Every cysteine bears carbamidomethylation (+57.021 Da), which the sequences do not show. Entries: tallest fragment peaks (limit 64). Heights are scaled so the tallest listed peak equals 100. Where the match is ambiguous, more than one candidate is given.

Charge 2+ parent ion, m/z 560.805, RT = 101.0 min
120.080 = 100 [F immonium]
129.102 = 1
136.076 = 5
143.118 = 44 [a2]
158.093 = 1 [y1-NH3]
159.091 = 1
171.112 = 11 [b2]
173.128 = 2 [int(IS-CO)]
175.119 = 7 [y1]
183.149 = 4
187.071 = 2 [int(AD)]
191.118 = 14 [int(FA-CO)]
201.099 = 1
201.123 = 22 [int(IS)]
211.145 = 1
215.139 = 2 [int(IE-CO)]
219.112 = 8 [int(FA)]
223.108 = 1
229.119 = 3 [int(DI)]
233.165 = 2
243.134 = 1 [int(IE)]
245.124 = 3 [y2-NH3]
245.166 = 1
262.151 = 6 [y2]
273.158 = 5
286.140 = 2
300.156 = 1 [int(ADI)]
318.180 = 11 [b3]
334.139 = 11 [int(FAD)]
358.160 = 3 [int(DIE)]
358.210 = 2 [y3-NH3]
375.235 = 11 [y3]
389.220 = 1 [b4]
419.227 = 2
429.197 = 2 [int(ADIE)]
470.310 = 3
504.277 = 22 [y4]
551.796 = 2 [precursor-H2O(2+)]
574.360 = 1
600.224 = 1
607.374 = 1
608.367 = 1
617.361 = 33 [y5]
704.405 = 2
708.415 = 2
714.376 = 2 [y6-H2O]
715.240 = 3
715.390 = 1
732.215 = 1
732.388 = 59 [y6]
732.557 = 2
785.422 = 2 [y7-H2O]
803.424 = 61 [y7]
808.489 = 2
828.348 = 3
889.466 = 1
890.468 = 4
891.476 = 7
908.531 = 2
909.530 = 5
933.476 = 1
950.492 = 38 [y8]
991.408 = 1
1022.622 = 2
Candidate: GLFADIEISR, probability 50%; else GLFADIELSR, probability 50%
Mass alone cannot separate the I and L versions.

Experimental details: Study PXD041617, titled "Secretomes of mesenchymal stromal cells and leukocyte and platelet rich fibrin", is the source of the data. Origin (species): Homo sapiens. The sample: material: L-PRF conditioned medium; extract: conditioned medium, 3 kDa ultrafiltration. Digestion of the proteins employed trypsin. Run on LTQ Orbitrap Elite, fragmented with HCD.